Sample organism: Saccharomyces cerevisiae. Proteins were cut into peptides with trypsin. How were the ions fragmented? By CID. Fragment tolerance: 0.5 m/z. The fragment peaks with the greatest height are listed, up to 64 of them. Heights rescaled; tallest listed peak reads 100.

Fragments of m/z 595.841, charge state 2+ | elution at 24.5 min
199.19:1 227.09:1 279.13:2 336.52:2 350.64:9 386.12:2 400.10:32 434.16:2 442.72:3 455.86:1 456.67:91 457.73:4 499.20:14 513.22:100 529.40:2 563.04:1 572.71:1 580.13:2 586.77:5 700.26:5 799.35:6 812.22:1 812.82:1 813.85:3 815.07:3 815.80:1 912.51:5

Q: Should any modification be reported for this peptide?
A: Affirmative: an iTRAQ 8-plex tag on the N-terminus.

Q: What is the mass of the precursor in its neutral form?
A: 1189.667 Da, from (m/z − 1.00728) × 2.

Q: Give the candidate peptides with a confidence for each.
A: (itraq8)-EEHVLIF
Confidence: very high

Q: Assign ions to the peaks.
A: 279.13 is y2, 434.16 is b1, 700.26 is b3, 799.35 is b4, 400.10 is b4(2+), 912.51 is b5, 456.67 is b5(2+), 513.22 is b6(2+), 586.77 is precursor-H2O(2+)

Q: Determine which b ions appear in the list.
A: b1, b3, b4, b5 and b6.

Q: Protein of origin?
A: Heat shock protein SSA1 (SSA1, P10591), residues 189 to 195; number of other genes with the same peptide: 1.

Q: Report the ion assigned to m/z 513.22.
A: m/z: 513.22 | Ion: b6(2+) | Description: the first 6 residues (EEHVLI), charge 2+